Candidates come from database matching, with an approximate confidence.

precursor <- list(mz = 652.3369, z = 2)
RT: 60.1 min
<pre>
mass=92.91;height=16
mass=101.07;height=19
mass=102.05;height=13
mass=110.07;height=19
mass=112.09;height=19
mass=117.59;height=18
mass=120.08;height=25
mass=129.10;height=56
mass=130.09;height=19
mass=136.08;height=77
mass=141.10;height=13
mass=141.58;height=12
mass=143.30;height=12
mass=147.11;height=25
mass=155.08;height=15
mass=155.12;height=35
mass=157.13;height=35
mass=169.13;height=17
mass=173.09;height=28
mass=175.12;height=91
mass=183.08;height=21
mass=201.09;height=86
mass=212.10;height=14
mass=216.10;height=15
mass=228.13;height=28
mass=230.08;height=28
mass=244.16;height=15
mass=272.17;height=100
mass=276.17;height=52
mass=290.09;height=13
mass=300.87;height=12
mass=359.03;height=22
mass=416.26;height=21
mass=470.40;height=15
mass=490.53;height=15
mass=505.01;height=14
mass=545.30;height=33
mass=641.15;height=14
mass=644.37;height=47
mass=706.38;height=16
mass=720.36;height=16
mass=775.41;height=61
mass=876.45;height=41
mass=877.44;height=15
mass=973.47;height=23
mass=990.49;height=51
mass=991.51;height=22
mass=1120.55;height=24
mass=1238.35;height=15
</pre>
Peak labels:
175.12  y1 +R
416.26  y3 +QL
545.30  y4 +E
644.37  y5 +V
775.41  y6 +M
876.45  y7 +T
990.49  y8 +N
201.09  b2 +EA
973.47  y8-NH3
183.08  b2-H2O
102.05  a1
173.09  a2
101.07  Imm-Q
112.09  Imm-R-NH3
Leading candidate: EAINTMVEQLR (confidence 0.99)
Modifications: none
Formula: C54H94N16O19S
Calculated monoisotopic mass: 1302.6602 Da
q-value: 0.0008
Protein: histidine kinase (NITMOv2_2703, A0A0K2GE31)
Organism: Nitrospira moscoviensis
Order taken from the database: E1-A2, Q9-L10

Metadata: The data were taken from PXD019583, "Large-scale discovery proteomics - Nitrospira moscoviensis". The sample comes from Nitrospira moscoviensis. Recorded for this sample: run type: fraction series; strain: M-1; genome: NZ_CP011801.1; material: cells; medium: NOB mineral salts medium with nitrite; setting: membrane bioreactor, steady state; extract: soluble protein fraction, high pH reversed-phase fractionated; fraction: high pH fraction 3. Enzyme used for proteolysis: trypsin. The mass spectrometer was Q Exactive.